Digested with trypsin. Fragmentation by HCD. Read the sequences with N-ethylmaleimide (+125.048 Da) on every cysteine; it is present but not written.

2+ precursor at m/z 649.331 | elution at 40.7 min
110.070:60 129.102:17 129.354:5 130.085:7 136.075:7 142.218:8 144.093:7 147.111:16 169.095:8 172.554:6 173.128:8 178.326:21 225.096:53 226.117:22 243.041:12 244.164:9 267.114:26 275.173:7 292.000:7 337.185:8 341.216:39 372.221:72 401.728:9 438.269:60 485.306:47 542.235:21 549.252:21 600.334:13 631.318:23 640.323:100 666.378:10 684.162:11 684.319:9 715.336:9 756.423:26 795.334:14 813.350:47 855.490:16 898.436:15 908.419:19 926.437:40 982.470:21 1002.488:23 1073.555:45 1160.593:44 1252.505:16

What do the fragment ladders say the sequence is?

Given a precursor m/z of 649.331 and a charge of 2+, the neutral mass equals 1296.647 Da.

y series, reading in from the C-terminus, initial value water plus a proton (19.018):
y1 147.111: +128.093 = K
y2 275.173: +128.062 = Q
y3 372.221: +97.048 = P
y4 485.306: +113.085 = L/I
y5 600.334: +115.028 = D
y 756.423: +156.089 = maybe R, or G + V; order not shown
y 855.490: +99.067 = V
y 1073.555: +218.065 = maybe A + M(+15.99), or M + S; order not shown
y 1160.593: +87.038 = S
From the last y ion to the intact peptide (MH+): 137.06 = H

Here is the b series, read from the N-terminus and starting from a proton (1.007):
b2 225.096: +224.089 = maybe H + S; order not shown
b 542.235: +317.139 = maybe M + W; order not shown
b 813.350: +271.115 = maybe D + R; order not shown
b 926.437: +113.087 = L/I
The gap from the last b ion to the whole peptide (MH+, less water) is 353.21, which corresponds to residues left unassigned

What the steps support is HS[218.065 Da]V[156.089 Da]DLPQK; they leave the rest open. L is written for L/I.

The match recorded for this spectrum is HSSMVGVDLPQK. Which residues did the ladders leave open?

218.065: SM, 218.073 by calculation
156.089: GV, 156.090 by calculation
Calculated mass 1296.650 Da; observed 1296.647 Da.

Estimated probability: 99%
Peak assignments: 110.070 [imm(H)], 129.102 [y1-H2O], 130.085 [y1-NH3], 147.111 [y1], 225.096 [b2], 226.117 [internal PQ], 275.173 [y2], 372.221 [y3], 485.306 [y4], 542.235 [b5], 600.334 [y5], 640.323 [p-H2O++], 756.423 [y7], 795.334 [b8-H2O], 813.350 [b8], 855.490 [y8], 898.436 [a9], 908.419 [b9-H2O], 926.437 [b9], 1073.555 [y10], 1160.593 [y11]